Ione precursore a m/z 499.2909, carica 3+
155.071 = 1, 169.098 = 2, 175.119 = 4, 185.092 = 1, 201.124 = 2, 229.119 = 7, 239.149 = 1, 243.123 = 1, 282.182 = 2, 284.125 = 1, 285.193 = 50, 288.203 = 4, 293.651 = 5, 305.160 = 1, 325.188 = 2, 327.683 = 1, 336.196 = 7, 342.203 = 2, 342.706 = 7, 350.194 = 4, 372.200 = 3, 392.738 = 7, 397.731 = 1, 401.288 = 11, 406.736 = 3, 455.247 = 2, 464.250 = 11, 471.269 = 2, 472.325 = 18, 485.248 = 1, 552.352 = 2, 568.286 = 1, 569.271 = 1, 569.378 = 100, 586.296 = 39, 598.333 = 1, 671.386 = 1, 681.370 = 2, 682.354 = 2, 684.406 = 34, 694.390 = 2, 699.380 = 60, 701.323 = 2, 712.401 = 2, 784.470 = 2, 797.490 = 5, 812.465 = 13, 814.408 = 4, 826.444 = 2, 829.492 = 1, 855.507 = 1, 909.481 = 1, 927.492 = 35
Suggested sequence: TNRVDILDPALLR (prob. 99%)
Formula: C65H114N20O20; Theoretical neutral mass: 1494.8518 Da; Share of listed intensity explained: 92%; Peptide ends: one end was not made by the enzyme
Peak annotations:
| m/z | ion |
|---|---|
| 169.10 | PA internal |
| 175.12 | y1+ |
| 201.12 | DI-CO internal |
| 229.12 | DI internal |
| 282.18 | PAL internal |
| 284.13 | DPA internal |
| 285.19 | y5++ |
| 288.20 | y2+ |
| 293.65 | b5++ |
| 342.20 | DIL internal |
| 342.71 | y6++ |
| 350.19 | b6++ |
| 372.20 | b3+ |
| 397.73 | b7-H2O++ |
| 401.29 | y3+ |
| 406.74 | b7++ |
| 455.25 | b8-H2O++ |
| 464.25 | b8++ |
| 471.27 | b4+ |
| 472.33 | y4+ |
| 485.25 | NRVD internal |
| 552.35 | y5-NH3+ |
| 568.29 | b5-H2O+ |
| 569.27 | b5-NH3+ |
| 569.38 | y5+ |
| 586.30 | b5+ |
| 671.39 | a6+ |
| 681.37 | b6-H2O+ |
| 682.35 | b6-NH3+ |
| 684.41 | y6+ |
| 699.38 | b6+ |
| 784.47 | a7+ |
| 797.49 | y7+ |
| 812.47 | b7+ |
| 909.48 | b8-H2O+ |
| 927.49 | b8+ |

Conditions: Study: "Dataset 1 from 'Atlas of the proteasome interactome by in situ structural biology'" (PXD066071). Sample organism: Homo sapiens. Conditions of this sample: treatment: in situ SDA crosslinking with UV; fraction: SEC fraction 9. Digest: trypsin. The peptides were measured on Orbitrap Eclipse.